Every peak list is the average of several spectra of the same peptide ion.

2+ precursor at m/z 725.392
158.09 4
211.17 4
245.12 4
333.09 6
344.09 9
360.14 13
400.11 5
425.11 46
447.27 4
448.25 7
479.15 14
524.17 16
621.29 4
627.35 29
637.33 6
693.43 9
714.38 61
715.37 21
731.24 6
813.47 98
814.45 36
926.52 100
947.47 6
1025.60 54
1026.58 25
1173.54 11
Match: YNM(+15.99)VIVSPILER
Confidence: 0.90
Not ruled out: none
Mods: oxidation on M3
Chemical formula: C65H108N16O19S
Explained intensity: 84%
Residues whose order the peaks leave open: Y1-M3, P8-R12
Peak assignments: 158.09 y1-NH3 | 400.11 y3-NH3 | 425.11 b3 | 524.17 b4 | 627.35 y5 | 637.33 b5 | 714.38 y6 | 715.37 y6 M+1 | 813.47 y7 | 814.45 y7 M+1 | 926.52 y8 | 1025.60 y9 | 1026.58 y9 M+1

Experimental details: The sample is from Zea mays. Precursors were fragmented using HCD. The fragment scans are low resolution (about ±0.5 m/z).